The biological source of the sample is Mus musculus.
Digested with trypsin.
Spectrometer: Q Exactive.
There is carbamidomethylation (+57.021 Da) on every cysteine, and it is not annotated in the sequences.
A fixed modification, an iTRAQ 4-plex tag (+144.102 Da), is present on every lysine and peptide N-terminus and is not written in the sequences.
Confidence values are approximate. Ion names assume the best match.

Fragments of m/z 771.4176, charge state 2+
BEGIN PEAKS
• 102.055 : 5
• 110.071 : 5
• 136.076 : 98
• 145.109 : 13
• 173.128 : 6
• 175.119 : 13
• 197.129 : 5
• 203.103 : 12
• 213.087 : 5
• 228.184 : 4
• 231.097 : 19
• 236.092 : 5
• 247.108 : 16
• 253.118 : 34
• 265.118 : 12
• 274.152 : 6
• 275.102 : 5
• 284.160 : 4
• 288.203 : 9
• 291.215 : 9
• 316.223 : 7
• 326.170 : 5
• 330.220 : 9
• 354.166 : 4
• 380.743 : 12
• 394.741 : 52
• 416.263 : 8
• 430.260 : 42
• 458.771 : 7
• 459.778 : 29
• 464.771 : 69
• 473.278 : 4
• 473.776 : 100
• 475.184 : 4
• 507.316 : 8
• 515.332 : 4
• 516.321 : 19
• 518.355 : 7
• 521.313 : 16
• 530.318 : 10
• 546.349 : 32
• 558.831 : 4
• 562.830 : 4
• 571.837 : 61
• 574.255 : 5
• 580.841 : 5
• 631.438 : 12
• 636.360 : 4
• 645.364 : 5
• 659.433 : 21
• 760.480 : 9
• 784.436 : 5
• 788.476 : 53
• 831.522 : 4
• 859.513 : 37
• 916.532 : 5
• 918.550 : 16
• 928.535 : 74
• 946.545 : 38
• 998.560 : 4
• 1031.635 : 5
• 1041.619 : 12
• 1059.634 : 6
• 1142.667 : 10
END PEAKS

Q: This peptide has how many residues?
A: 11 amino acid residues.

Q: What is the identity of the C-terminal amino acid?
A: That is alanine (A).

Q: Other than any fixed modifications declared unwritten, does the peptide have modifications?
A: No, there is none to report.

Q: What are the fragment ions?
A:
immonium E 102.055
immonium Y 136.076
whole tag 145.109
int(TE-CO) 203.103
int(TE-H2O) 213.087
int(TE) 231.097
y2 253.118
b1 274.152
b5^2 430.260
b6-H2O^2 464.771
b6^2 473.776
int(KLE) 515.332
a2 518.355
b7-H2O^2 521.313
b7^2 530.318
b2 546.349
b8-H2O^2 571.837
b8^2 580.841
a3 631.438
b9-H2O^2 636.360
b9^2 645.364
b3 659.433
a4 760.480
b4 788.476
a5 831.522
b5 859.513
a6 918.550
b6-H2O 928.535
b6 946.545
a7 1031.635
b7-H2O 1041.619
b7 1059.634
b8-H2O 1142.667

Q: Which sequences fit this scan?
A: EKLEASITEYA (prob. 99%)

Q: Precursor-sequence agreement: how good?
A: Calc. m/z 771.4187, error -1.4 ppm.

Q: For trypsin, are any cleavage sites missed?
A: Yes; the enzyme missed 1, after K2.

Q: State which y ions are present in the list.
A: y2.

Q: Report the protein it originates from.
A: Thioredoxin (Txn, P10639), residues 95 to 105.